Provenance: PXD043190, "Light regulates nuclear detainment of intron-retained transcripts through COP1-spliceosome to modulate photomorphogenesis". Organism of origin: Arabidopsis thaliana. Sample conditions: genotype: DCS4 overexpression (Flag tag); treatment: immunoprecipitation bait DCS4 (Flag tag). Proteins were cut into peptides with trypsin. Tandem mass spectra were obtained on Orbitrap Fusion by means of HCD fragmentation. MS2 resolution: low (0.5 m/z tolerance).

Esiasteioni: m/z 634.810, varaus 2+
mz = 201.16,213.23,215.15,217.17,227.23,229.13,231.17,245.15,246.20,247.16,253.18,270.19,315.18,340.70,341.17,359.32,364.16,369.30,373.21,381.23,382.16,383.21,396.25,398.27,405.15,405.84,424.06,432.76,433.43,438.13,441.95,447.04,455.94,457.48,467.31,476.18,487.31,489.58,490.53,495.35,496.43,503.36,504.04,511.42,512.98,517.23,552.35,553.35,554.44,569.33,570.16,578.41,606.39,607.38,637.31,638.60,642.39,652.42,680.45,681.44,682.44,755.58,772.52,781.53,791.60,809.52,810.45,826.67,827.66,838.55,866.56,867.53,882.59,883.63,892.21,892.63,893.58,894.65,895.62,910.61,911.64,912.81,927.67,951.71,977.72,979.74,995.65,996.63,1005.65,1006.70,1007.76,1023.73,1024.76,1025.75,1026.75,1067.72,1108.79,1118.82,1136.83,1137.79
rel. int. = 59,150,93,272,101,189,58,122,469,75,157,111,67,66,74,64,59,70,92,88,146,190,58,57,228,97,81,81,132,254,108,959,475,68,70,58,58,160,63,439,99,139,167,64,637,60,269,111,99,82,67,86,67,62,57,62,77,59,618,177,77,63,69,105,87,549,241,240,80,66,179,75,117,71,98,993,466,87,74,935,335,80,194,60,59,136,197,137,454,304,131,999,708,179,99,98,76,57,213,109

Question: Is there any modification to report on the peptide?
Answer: No modification to report.

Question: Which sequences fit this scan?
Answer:
- HDELGQETLLN (prob. 0.99)

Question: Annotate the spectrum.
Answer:
246.20  y2
253.18  b2
359.32  y3
364.16  b3-H2O
382.16  b3
455.94  b8++
467.31  a4
495.35  b4
496.43  b4 isotope
552.35  b5
553.35  b5 isotope
652.42  a6
680.45  b6
681.44  b6 isotope
791.60  b7-H2O
809.52  b7
810.45  b7 isotope
910.61  b8
911.64  b8 isotope
1005.65  b9-H2O
1006.70  b9-H2O isotope
1023.73  b9
1024.76  b9 isotope
1108.79  a10
1118.82  b10-H2O
1136.83  b10
1137.79  b10 isotope

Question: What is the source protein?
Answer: 26S proteasome non-ATPase regulatory subunit 3 homolog A (RPN3A, Q9LNU4), residues 196 to 206; it is shared, with other genes numbering 6.

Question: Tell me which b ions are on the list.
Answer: b2, b3, b4, b5, b6, b7, b8, b9 and b10.

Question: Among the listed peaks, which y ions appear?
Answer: y2 and y3.

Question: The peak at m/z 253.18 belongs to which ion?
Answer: m/z 253.18 is b2: the first 2 residues (HD), charge 1+.